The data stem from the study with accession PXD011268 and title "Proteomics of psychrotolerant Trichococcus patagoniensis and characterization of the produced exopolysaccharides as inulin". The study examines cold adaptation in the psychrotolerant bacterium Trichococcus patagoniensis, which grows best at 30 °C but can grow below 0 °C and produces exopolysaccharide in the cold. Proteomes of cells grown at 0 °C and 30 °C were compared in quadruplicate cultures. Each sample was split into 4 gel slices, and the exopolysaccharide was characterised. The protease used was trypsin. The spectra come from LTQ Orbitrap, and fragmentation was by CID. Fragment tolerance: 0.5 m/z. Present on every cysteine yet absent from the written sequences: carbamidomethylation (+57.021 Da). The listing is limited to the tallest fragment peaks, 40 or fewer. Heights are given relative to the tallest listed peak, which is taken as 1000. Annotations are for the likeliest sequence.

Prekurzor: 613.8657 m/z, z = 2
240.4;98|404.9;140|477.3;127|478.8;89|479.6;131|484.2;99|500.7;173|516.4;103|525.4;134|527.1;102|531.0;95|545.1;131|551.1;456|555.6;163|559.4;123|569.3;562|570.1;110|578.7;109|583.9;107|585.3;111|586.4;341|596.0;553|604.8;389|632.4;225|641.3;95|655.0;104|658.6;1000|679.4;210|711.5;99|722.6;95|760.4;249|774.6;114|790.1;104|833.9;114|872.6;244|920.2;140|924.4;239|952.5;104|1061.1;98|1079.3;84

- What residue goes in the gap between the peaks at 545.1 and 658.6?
  For a gap of 113.5, the match is leucine or isoleucine (L/I), with residue mass 113.1.

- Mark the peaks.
  545.1 → y5
658.6 → y6
872.6 → y8
500.7 → y9++
569.3 → b5
924.4 → b8
641.3 → y6-NH3
604.8 → prec-H2O++
570.1 → b5 iso1

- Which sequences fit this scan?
  ILQTILQNGAR
Reliability: good

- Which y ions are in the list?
  y5, y6, y8 and y9.